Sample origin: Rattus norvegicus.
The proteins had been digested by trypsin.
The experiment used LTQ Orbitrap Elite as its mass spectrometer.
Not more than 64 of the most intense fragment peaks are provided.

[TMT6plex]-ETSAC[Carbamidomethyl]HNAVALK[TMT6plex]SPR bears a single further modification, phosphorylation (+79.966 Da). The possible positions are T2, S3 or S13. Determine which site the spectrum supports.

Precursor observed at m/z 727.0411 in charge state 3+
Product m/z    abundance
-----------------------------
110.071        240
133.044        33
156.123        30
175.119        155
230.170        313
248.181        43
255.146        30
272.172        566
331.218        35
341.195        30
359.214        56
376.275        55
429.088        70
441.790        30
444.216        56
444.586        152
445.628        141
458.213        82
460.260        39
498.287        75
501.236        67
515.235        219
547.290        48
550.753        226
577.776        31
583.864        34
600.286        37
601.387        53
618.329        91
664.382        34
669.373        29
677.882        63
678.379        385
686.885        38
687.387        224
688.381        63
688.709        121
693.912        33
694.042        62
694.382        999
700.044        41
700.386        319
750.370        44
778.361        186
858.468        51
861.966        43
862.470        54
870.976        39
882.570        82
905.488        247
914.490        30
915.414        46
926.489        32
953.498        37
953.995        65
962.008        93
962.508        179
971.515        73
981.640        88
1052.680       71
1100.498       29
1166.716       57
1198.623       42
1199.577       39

The modification is assigned to S13: [TMT6plex]-ETSAC[Carbamidomethyl]HNAVALK[TMT6plex]S[Phospho]PR. The fragment evidence, b7^2 at 515.235, b8^2 at 550.753 and b5 at 778.361, agrees with S13 but not with S3. Evidence: b7^2 at 515.235, b8^2 at 550.753 and b5 at 778.361. Fits S13. Does not fit T2.

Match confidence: secure
Labelled peaks: 175.119 -> y1, 272.172 -> y2, 359.214 -> b1, 460.260 -> b2, 547.290 -> b3, 618.329 -> b4, 778.361 -> b5, 915.414 -> b6, 458.213 -> b6^2, 515.235 -> b7^2, 1100.498 -> b8, 550.753 -> b8^2, 1199.577 -> b9, 600.286 -> b9^2, 870.976 -> b12^2, 255.146 -> y2-NH3, 341.195 -> y3-H3PO4, 882.570 -> y6-H3PO4, 441.790 -> y6-H3PO4^2, 981.640 -> y7-H3PO4, 1052.680 -> y8-H3PO4, 1166.716 -> y9-H3PO4, 583.864 -> y9-H3PO4^2, 861.966 -> b12-H2O^2, 862.470 -> b12-NH3^2, 905.488 -> b13-H3PO4^2, 331.218 -> a1, 750.370 -> a5, 694.382 -> p-H3PO4^3, 110.071 -> immonium H, 133.044 -> immonium C(cam), 230.170 -> intact tag